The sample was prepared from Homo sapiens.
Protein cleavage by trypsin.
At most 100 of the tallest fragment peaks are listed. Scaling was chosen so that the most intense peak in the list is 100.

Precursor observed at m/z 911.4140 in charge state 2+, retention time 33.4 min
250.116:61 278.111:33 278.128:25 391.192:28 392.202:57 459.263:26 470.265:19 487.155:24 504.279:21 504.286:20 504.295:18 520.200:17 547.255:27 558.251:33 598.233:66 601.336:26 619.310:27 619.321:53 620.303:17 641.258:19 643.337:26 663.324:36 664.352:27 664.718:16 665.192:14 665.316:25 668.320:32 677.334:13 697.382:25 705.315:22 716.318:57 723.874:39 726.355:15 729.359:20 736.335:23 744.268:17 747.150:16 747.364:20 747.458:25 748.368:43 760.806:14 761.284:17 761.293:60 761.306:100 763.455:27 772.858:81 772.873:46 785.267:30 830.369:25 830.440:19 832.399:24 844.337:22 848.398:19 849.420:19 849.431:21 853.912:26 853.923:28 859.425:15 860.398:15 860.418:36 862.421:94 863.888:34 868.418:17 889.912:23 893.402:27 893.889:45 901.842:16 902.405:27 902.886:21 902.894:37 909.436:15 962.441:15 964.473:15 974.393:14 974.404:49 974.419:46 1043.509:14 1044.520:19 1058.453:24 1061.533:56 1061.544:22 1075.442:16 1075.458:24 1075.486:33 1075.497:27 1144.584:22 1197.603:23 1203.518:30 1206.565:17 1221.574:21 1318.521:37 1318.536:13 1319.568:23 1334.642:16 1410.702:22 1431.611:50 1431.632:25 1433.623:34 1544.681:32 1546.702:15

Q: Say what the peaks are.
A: a2+ = 250.12, b2+ = 278.11, b3+ = 391.19, internal VYGS[+79.9663] = 487.16, b4+ = 504.28, y5+ = 598.23, b5+ = 619.31, y6-H3PO4+ = 663.32, y12++ = 716.32, y13-H3PO4++ = 723.87, b6-H2O+ = 729.36, y6-NH3+ = 744.27, b6+ = 747.36, y6+ = 761.29, y13++ = 772.86, b7+ = 848.40, parent-H3PO4++ = 862.42, parent-H2O++ = 902.41, parent-NH3++ = 902.89, b8+ = 962.44, y8+ = 974.40, b9-H2O+ = 1043.51, b9-NH3+ = 1044.52, b9+ = 1061.53, y9+ = 1075.46, y10+ = 1203.52, b10-H2O+ = 1206.57, y11+ = 1318.54, b12-NH3+ = 1431.61, y12+ = 1431.63, y13+ = 1544.68

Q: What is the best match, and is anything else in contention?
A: NYILDQTNVYGS[+79.9663]AQR (0.95)

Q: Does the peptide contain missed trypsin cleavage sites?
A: The peptide contains none.

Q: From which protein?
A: Heterogeneous nuclear ribonucleoprotein U-like protein 1 (HNRNPUL1, Q9BUJ2), residues 501 to 515.

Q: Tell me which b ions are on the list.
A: b2, b3, b4, b5, b6, b7, b8 and b9.

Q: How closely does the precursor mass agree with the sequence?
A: Against the calculated m/z of 911.4120, the error is +2.2 ppm.